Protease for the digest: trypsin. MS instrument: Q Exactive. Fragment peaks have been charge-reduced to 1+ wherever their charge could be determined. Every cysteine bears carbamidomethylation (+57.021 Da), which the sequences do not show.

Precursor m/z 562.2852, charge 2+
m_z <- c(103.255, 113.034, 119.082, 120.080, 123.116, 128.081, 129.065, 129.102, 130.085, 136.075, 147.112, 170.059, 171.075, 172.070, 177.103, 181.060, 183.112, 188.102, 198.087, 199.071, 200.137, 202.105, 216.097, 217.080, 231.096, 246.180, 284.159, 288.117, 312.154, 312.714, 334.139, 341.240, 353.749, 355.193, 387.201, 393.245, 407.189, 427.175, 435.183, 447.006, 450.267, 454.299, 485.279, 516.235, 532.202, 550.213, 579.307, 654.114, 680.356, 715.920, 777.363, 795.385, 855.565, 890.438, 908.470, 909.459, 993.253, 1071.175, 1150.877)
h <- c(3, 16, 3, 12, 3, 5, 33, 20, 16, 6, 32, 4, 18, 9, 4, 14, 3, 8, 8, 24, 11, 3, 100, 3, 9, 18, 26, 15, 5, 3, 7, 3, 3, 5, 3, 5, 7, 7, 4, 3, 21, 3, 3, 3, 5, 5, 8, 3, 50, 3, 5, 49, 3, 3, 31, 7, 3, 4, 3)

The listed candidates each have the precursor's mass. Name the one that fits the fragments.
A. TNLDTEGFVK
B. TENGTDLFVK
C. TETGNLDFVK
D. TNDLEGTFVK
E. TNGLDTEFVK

Which one? A, TNLDTEGFVK.

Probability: 99%
Ion assignments:
216.097: b2
680.356: y6
795.385: y7
147.112: y1
908.470: y8
199.071: b2-NH3
450.267: y4
129.102: y1-H2O
246.180: y2
130.085: y1-NH3
288.117: int TEG
120.080: immonium F
231.096: int TE
198.087: b2-H2O
579.307: y5
188.102: a2
334.139: int EGF
427.175: b4-NH3
312.154: b3-NH3
393.245: y3
435.183: int TEGF
217.080: int DT